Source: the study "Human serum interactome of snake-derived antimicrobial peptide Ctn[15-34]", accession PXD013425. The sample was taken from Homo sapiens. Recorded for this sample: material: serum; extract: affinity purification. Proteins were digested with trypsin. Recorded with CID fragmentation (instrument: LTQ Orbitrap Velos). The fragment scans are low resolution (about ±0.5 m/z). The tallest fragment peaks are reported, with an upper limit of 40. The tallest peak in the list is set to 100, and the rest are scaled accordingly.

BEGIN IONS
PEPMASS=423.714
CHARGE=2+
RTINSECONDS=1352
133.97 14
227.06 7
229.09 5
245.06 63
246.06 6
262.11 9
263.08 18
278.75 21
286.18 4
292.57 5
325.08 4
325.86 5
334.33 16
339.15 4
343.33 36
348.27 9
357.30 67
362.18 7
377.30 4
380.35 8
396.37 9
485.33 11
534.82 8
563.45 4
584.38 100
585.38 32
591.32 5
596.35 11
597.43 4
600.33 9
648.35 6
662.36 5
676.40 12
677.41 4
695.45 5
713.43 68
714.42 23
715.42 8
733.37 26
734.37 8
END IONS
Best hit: LGKDAVED
Estimated probability: 99%
PTMs: none
Bonds covered: 5 of 7
From protein: Dermcidin (DCD, P81605)
Position in protein: 83-90
Order not shown by the fragments: K3-A5
Peak identities:
* 584.38 = b6
* 713.43 = b7
* 357.30 = b7^2+
* 245.06 = y2-H2O
* 585.38 = b6 iso1
* 733.37 = y7
* 714.42 = b7 iso1
* 263.08 = y2
* 133.97 = y1
* 676.40 = y6
* 485.33 = b5
* 734.37 = y7 iso1
* 362.18 = y3
* 695.45 = b7-H2O
* 677.41 = y6 iso1